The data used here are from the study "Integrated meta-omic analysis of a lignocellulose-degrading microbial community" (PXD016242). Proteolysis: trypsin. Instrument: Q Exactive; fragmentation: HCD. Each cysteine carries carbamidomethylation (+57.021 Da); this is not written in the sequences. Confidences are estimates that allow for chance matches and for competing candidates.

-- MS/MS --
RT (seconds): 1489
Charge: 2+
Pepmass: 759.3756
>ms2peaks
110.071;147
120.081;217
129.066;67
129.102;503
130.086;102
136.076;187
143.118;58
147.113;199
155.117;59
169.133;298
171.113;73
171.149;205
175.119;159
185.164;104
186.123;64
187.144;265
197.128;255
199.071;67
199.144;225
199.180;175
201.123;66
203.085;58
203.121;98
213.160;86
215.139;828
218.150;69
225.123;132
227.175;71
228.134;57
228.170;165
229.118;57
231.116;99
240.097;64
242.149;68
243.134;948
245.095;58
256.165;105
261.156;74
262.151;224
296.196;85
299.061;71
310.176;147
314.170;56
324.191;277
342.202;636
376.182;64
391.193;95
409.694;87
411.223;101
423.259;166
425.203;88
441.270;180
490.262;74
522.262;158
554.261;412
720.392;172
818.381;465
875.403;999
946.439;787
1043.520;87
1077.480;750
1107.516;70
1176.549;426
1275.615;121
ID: EIVVMAGPCAVESR
Posterior probability: 99%
Other candidates: none found
Mods: only the fixed ones; Elemental formula: C63H108N18O21S2; Matched intensity: 64%; Backbone bonds with an ion: 10 of 13; Taxon: Acetivibrio thermocellus; Precursor neutral mass: 1516.737 Da
Peak assignments: internal AG (129.07), internal AV-28 (143.12), internal AV (171.11), internal VV-28 (171.15), y(1) (175.12), internal IV-28 (185.16), internal VV (199.14), internal VE-28 (201.12), internal MA (203.09), internal VM-28 (203.12), internal IV (213.16), a(2) (215.14), b(2)-18 (225.12), internal VE (229.12), internal VM (231.12), b(2) (243.13), y(2) (262.15), b(3)-18 (324.19), b(3) (342.20), y(3) (391.19), y(7)^2 (409.69), b(4)-18 (423.26), b(4) (441.27), y(4) (490.26), y(7) (818.38), y(8) (875.40), y(9) (946.44), y(10) (1077.48), y(11) (1176.55), y(12) (1275.62)